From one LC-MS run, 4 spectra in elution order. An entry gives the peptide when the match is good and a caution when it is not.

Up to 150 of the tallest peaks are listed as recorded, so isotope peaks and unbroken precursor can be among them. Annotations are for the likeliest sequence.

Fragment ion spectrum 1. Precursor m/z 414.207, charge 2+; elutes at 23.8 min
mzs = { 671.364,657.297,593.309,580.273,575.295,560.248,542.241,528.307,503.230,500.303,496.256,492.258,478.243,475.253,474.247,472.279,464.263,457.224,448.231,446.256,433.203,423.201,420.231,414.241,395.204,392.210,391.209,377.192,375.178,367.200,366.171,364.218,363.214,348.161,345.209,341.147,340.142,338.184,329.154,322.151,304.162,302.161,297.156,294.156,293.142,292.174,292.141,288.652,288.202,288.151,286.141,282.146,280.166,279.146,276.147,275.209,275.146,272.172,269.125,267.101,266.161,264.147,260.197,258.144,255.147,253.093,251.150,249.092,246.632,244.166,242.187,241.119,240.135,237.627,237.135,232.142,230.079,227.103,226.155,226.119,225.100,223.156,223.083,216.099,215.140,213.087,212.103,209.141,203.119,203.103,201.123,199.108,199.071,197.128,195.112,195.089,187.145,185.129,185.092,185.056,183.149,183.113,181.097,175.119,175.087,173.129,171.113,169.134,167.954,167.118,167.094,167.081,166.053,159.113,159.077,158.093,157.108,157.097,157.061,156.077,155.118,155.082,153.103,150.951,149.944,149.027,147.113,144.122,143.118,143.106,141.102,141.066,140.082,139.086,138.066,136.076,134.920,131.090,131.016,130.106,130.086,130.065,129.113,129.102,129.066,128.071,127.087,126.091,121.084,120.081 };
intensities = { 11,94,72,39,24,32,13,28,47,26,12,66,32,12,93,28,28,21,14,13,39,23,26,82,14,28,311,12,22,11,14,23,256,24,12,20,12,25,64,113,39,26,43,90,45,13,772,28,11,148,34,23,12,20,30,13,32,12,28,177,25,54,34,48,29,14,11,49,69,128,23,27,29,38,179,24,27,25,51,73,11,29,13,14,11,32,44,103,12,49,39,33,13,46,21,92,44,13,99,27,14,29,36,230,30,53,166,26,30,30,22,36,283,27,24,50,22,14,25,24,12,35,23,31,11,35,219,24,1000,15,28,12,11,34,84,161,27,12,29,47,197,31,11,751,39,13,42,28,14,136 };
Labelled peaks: y1 +R (175.119), y2 +E (304.162), y3 +E (433.203), y5 +SH (657.297), y5^2 (329.154), b2 +GL (171.113), b3 +S (258.144), b4 +H (395.204), y1-H2O (157.108), y1-NH3 (158.093), b2-H2O (153.103), b3-H2O (240.135), b4-H2O (377.192), a2 (143.118), internal-LSH (338.184), Imm-R (129.113), a2+i (144.122)
Best candidate: GLSHEER (25%); alternatively none of these (75%)
Neutral mass: 826.399 Da

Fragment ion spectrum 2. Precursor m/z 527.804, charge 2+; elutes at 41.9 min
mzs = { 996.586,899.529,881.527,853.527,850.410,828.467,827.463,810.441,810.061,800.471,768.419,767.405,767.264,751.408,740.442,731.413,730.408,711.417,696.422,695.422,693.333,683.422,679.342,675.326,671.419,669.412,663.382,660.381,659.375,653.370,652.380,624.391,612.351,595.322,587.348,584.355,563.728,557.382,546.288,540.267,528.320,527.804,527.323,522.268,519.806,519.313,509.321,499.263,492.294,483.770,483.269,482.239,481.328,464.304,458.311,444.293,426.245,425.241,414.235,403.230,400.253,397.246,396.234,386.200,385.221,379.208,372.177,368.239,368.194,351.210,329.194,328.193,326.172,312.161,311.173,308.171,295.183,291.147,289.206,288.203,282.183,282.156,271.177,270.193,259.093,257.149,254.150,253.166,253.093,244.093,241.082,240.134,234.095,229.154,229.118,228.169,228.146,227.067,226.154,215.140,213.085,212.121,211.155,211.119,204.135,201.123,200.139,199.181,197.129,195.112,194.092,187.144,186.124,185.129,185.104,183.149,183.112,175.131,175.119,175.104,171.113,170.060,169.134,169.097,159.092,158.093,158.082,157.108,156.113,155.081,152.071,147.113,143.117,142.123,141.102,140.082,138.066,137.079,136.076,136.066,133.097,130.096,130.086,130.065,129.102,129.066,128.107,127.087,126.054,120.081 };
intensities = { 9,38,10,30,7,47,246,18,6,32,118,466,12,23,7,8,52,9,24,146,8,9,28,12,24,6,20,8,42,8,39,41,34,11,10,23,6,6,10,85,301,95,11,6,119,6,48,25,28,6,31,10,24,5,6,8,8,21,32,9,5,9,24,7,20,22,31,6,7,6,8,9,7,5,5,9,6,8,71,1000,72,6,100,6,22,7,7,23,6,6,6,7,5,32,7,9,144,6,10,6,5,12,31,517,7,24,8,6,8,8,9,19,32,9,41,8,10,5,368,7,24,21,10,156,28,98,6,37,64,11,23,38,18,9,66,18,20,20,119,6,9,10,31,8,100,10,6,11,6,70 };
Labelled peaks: y1 +R (175.119), y2 +I (288.203), y4 +EE (546.288), y5 +L (659.375), y6 +A (730.408), b2 +AP (169.097), b4 +RA (396.234), b5 +L (509.321), b7 +EE (767.405), y1-H2O (157.108), y1-NH3 (158.093), y2-H2O (270.193), y2-NH3 (271.177), b3-NH3 (308.171), b4-NH3 (379.208), b6-NH3^2 (311.173), a2 (141.102), a4 (368.239), a5 (481.328), parent^2 (527.804), internal-AL (185.129), internal-RA (228.146), internal-EE-H2O (241.082), internal-EE (259.093), internal-LEE (372.177), y2+i (289.206), y5+i (660.381), y6+i (731.413)
Best candidate: APRALEEIR (95%)
Formula: C45H79N15O14
Neutral mass: 1053.593 Da
Order taken from the database: A1-P2

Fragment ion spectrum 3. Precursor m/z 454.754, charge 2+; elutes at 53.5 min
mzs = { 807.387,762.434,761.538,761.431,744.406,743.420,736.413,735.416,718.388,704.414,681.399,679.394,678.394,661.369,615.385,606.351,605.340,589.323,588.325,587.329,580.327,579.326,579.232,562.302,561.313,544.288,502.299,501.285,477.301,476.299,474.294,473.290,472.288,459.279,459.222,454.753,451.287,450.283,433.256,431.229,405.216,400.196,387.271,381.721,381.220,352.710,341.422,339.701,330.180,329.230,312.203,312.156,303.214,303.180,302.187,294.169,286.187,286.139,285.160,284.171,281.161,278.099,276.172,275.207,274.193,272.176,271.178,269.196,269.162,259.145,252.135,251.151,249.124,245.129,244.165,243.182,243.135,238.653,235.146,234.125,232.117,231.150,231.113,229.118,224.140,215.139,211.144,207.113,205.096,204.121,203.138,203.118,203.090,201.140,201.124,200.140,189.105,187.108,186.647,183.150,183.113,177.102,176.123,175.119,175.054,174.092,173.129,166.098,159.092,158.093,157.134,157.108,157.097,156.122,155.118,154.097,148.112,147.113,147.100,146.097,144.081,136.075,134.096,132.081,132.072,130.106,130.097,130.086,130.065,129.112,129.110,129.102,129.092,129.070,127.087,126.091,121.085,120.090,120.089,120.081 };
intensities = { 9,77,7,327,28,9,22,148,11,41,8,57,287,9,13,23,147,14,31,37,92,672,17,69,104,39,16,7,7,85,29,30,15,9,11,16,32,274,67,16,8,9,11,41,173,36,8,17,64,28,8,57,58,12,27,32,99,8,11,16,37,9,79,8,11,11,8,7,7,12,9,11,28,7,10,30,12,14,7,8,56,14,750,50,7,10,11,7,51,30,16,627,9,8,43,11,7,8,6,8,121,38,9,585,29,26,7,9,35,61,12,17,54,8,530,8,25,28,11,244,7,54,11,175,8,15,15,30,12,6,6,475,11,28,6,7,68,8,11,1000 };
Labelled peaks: y1 +R (175.119), y3 +LV (387.271), y4 +D (502.299), b2 +KF (276.172), y1-H2O (157.108), y1-NH3 (158.093), b2-NH3 (259.145), parent^2 (454.753), Imm-F (120.081), Imm-R (129.112), Imm-F+i (121.085), y1+i (176.123)
Best candidate: KFMDLVR (75%); alternatively none of these (25%)
Neutral mass: 907.493 Da

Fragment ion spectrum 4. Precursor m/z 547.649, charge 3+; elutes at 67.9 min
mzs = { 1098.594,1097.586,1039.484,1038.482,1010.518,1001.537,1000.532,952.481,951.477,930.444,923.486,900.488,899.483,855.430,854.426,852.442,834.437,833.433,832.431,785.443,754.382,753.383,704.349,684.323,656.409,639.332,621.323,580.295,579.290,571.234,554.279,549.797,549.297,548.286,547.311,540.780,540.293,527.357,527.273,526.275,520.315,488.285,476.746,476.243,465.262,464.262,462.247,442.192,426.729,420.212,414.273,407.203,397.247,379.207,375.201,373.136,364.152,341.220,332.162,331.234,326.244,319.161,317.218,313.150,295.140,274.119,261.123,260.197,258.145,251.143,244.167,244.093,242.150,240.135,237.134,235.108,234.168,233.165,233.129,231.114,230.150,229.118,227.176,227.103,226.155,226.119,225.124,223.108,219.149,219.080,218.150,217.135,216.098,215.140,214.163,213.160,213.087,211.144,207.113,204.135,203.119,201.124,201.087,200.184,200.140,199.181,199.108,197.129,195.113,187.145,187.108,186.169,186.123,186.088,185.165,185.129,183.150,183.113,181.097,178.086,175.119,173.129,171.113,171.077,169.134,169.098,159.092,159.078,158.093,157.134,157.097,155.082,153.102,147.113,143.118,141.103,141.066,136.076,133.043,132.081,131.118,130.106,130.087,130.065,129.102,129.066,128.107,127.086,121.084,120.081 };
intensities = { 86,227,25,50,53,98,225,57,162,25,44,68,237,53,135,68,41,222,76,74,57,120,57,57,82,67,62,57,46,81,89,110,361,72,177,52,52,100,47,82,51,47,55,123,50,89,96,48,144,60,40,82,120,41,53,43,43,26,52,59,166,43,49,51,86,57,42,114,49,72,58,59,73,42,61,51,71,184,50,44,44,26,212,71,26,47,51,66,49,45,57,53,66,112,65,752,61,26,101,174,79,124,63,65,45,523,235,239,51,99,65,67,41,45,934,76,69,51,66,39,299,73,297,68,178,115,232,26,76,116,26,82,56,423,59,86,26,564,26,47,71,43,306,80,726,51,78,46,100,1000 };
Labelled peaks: y1 +K (147.113), y2 +L (260.197), y8^2 (488.285), b2 +IL (227.176), b3 +N (341.220), b7 (753.383), b8 +V (852.442), b8^2 (426.729), y1-H2O (129.102), y1-NH3 (130.087), a2 (199.181), y1-H2O+i (130.106), a2+i (200.184), b7+i (754.382)
Best candidate: ILNHSTSVMRNKLK (40%); alternatively none of these (60%)
Neutral mass: 1639.925 Da

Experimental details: The protease used was trypsin. Spectra from Q Exactive, fragmentation method HCD.